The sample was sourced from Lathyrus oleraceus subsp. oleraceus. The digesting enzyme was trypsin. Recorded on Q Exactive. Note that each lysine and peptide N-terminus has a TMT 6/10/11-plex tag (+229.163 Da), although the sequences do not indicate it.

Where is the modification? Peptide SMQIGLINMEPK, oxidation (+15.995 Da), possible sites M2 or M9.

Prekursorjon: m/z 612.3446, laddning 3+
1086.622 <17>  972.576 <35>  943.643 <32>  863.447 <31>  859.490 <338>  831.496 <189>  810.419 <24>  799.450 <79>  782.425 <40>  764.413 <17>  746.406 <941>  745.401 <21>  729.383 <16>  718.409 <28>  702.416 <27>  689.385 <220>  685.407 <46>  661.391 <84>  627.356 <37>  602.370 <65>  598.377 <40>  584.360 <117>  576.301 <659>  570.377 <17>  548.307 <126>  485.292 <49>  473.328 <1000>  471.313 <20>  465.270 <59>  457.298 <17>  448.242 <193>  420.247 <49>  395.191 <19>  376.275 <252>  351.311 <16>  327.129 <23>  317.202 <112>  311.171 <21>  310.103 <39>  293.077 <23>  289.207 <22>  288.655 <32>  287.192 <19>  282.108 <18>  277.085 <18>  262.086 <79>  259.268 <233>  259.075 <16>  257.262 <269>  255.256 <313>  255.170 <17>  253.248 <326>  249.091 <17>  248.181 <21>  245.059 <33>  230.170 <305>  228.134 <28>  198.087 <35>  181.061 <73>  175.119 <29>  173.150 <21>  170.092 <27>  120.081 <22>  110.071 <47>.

SMQIGLINM[Oxidation]EPK, with M9 as the site. b3 at 576.301, b5 at 746.406 and b6 at 859.490 can be explained by M9 but not by M2.

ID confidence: near certain, 99%
Interpreted peaks:
internal-IN: 228.134
tag ion: 230.170
internal-M[Oxidation]E-CO: 249.091
internal-M[Oxidation]E-H2O: 259.075
internal-NM[Oxidation]: 262.086
internal-M[Oxidation]E: 277.085
a1: 289.207
b1: 317.202
y1: 376.275
a2: 420.247
b2: 448.242
y2: 473.328
a3: 548.307
b3: 576.301
y3-H2O: 584.360
y3: 602.370
a4: 661.391
y4-CH4SO: 685.407
b4: 689.385
a5: 718.409
b5-NH3: 729.383
b5: 746.406
y5-CH4SO: 799.450
a6: 831.496
b6: 859.490
y5: 863.447
b7: 972.576
b8: 1086.622